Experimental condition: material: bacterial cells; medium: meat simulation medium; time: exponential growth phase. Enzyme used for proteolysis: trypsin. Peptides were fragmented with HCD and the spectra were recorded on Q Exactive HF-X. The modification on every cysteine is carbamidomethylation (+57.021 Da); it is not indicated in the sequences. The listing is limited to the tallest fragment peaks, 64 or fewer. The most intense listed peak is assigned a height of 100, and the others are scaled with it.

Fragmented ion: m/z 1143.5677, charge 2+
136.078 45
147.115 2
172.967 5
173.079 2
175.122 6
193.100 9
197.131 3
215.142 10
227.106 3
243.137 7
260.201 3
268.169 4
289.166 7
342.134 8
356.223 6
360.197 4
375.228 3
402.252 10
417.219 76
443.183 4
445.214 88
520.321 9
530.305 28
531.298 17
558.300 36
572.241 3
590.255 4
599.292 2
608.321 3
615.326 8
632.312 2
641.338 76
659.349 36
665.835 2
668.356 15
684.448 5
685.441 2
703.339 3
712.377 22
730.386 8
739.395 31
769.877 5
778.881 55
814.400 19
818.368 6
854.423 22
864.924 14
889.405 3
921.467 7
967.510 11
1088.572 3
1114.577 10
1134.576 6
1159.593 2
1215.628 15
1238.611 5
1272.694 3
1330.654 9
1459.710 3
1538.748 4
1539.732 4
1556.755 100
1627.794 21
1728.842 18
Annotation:
- 175.122: y1+
- 289.166: y2+
- 402.252: y3+
- 531.298: y4+
- 668.356: y5+
- 739.395: y6+
- 854.423: y7+
- 967.510: y8+
- 1114.577: y9+
- 1215.628: y10+
- 608.321: y10++
- 1330.654: y11+
- 665.835: y11++
- 1459.710: y12+
- 1556.755: y13+
- 778.881: y13++
- 1627.794: y14+
- 814.400: y14++
- 1728.842: y15+
- 864.924: y15++
- 921.467: y16++
- 445.214: b4+
- 558.300: b5+
- 659.349: b6+
- 730.386: b7+
- 1538.748: y13-H2O+
- 1539.732: y13-NH3+
- 769.877: y13-H2O++
- 641.338: b6-H2O+
- 712.377: b7-H2O+
- 197.131: a2+
- 417.219: a4+
- 530.305: a5+
- 1134.576: precursor-H2O++
- 215.142: int. IT
- 227.106: int. PE
- 243.137: int. EL
- 342.134: int. PED
- 443.183: int. PEDT
- 590.255: int. PEDTF
- 703.339: int. PEDTFI
- 136.078: immonium Y
Candidate sequences:
1. (pyro)-QLGYITAPEDTFIDAHELNR: near certain, 99%
Mods: cyclisation to pyroglutamate on the N-terminus
Monoisotopic mass: 2285.0964 Da
Error: +10.7 ppm
Cleavages seen: 16 of 19
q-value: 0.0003
Protein: Ribonuclease J (rnj, A0A2R8A0Y3)
Residues: 269-288
Order not shown by the fragments: Q1-Y4